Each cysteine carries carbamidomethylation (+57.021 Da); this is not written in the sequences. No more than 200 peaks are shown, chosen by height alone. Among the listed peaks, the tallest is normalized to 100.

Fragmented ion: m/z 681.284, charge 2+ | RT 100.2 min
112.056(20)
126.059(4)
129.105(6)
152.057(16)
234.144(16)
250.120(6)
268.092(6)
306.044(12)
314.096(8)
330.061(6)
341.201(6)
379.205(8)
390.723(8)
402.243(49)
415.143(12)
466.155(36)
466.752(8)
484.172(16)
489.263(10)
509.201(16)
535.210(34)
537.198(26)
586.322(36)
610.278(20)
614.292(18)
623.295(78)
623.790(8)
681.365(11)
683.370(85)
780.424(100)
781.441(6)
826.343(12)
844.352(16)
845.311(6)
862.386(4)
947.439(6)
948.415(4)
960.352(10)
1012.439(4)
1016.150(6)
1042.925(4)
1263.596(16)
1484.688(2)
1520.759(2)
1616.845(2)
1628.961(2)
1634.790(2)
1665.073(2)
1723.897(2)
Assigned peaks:
- y2, 234.144
- y5, 489.263
- y6, 586.322
- y7, 683.370
- y8, 780.424
- y8(2+), 390.723
- y9, 947.439
- b3, 314.096
- b4, 415.143
- b9, 960.352
- b5-98, 484.172
Top candidate: [Gln->pyro-Glu]-QSDTS[Phospho]PPPSPASK (prob. 95%)
Mods: cyclisation to pyroglutamate on the N-terminus and phosphorylation on S5 | Theoretical neutral mass: 1360.5548 Da | Bonds covered: 8 of 12 | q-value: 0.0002 | Residues whose order the peaks leave open: Q1-D3, P10-A11, S12-K13

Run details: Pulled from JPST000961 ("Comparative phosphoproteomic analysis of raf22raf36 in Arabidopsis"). In terms of species, the sample is from Arabidopsis thaliana. The study examines how the Raf-like kinases Raf36 and Raf22, which act downstream of SnRK2 kinases, shape abscisic acid (ABA) signalling in Arabidopsis. Phosphoproteomes of wild-type and raf22raf36-1 double mutant plants were compared to find proteins phosphorylated downstream of these kinases. Phosphopeptide-enriched protein digests from Arabidopsis plants analysed by LC-MS/MS on a TripleTOF 5600. enzyme=trypsin. Run on TripleTOF 5600.